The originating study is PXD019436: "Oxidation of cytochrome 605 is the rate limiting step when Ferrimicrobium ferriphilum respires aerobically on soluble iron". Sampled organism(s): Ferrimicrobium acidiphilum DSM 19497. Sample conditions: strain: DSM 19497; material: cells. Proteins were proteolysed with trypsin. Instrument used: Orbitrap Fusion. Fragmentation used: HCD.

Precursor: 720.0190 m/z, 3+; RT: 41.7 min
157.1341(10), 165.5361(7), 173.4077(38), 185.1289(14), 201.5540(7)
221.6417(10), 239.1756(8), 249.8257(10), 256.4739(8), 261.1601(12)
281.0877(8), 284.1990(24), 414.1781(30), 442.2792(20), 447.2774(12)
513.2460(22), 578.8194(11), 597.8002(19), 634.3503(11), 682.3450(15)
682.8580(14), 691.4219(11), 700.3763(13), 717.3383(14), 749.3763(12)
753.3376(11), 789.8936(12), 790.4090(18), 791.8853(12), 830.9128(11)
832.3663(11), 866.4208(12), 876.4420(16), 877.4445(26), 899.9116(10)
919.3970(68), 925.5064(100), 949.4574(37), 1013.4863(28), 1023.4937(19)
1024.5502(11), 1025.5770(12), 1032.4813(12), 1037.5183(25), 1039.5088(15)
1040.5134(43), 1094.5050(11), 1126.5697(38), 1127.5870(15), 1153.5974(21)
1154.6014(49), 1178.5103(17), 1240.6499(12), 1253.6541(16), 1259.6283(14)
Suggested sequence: IFVSEHWNLLSDC[Carbamidomethyl]DPLGR
Confidence: 0.99
Modified residues: carbamidomethylation on C13 | Mass error: +1.8 ppm | Share of listed intensity explained: 26% | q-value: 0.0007 | Taxon: Ferrimicrobium acidiphilum | Measured neutral mass: 2157.035 Da | Order not fixed by the main ion series: I1-F2, S4-E5, H6-N8, C13-D14, P15-R18
Peak labels: {"919.3970": "y8", "1126.5697": "b9", "949.4574": "y16^2+", "1013.4863": "b8", "442.2792": "y4", "717.3383": "y6", "791.8853": "y13^2+", "1032.4813": "y9", "261.1601": "b2", "832.3663": "y7", "899.9116": "y15^2+", "221.6417": "y4^2+"}